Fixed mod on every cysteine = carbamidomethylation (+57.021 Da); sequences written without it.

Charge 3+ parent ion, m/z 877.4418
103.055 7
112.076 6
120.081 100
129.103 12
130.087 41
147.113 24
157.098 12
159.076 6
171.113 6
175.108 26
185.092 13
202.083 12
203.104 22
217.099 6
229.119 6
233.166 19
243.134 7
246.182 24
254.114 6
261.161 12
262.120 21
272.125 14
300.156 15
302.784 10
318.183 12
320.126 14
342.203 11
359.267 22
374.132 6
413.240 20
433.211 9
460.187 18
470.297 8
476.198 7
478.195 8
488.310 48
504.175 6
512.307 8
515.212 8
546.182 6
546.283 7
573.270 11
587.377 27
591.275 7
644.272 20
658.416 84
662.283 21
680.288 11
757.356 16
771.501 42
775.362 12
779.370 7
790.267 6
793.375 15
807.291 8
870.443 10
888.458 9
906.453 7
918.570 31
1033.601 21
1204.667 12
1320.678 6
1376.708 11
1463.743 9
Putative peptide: TTSADGFILFNSGDGNDFIAVELVK
Posterior probability: 99%
Calculated monoisotopic mass: 2629.2912 Da | Precursor error: +4.7 ppm | Matched intensity: 82% | Bonds covered: 17 of 24 | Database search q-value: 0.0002 | Neutral mass: 2629.304 Da | Order not shown by the fragments: S3-D5, G6-F7, F10-N11, G13-D14, G15-N16
Assigned peaks:
147.113 y(1)
246.182 y(2)
359.267 y(3)
488.310 y(4)
587.377 y(5)
658.416 y(6)
771.501 y(7)
918.570 y(8)
1033.601 y(9)
1204.667 y(11)
1376.708 y(13)
1463.743 y(14)
203.104 b(2)
476.198 b(5)
680.288 b(7)
793.375 b(8)
906.453 b(9)
129.103 y(1)-18
130.087 y(1)-17
470.297 y(4)-18
185.092 b(2)-18
272.125 b(3)-18
515.212 b(6)-18
662.283 b(7)-18
775.362 b(8)-18
888.458 b(9)-18
175.108 a(2)
159.076 internal-SA
171.113 internal-AV
202.083 internal-NS
229.119 internal-VE
233.166 internal-FI-28
243.134 internal-EL
261.161 internal-FI
262.120 internal-FN
300.156 internal-AVE
318.183 internal-GFI
320.126 internal-DGF
342.203 internal-VEL
374.132 internal-NSGD
413.240 internal-IAVE
433.211 internal-DGFI
120.081 immonium F

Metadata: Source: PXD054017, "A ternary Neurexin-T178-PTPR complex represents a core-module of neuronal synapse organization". Species listed for the study: Mus musculus and Rattus norvegicus. The peptides come from proteins digested with trypsin. The fragments were produced by HCD.